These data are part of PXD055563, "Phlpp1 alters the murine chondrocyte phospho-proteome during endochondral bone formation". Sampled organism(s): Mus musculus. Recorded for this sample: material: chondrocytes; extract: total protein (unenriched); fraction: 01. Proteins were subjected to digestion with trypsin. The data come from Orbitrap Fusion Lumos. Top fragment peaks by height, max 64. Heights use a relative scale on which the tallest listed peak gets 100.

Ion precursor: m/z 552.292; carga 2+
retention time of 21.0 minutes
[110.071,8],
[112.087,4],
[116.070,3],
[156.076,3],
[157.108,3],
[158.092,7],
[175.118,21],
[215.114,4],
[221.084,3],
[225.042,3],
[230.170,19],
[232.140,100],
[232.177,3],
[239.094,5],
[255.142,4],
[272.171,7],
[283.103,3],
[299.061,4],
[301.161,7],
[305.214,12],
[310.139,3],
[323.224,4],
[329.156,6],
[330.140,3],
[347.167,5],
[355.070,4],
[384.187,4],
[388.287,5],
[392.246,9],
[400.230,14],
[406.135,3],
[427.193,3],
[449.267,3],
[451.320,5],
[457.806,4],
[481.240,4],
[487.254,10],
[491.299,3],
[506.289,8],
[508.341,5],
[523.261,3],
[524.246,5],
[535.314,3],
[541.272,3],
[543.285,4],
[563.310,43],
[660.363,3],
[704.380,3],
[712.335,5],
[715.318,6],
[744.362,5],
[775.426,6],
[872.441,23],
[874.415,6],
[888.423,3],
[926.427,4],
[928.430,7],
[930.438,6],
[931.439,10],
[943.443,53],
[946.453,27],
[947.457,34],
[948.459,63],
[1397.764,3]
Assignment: (+304.21)-SGGGPPN(+0.98)GR (prob. 99%)
PTMs: a TMTpro tag on the N-terminus and deamidation on N7; Cleavages seen: 8 of 8; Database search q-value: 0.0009; Taxon: Mus musculus; Precursor neutral mass: 1102.569 Da; Order taken from the database: none
Peak labels: R-NH3 immonium 112.087 | y1-H2O+ 157.108 | y1-NH3+ 158.092 | y1+ 175.118 | y2-NH3+ 215.114 | y2+ 232.140 | tag ion 305.214 | int. PPN(+0.98) 310.139 | y3-H2O+ 329.156 | y3-NH3+ 330.140 | y3+ 347.167 | b1+ 392.246 | y4-NH3+ 427.193 | b2+ 449.267 | b3+ 506.289 | y5-NH3+ 524.246 | a4+ 535.314 | y5+ 541.272 | parent-H2O++ 543.285 | b4+ 563.310 | b5+ 660.363 | y8+ 712.335 | b7+ 872.441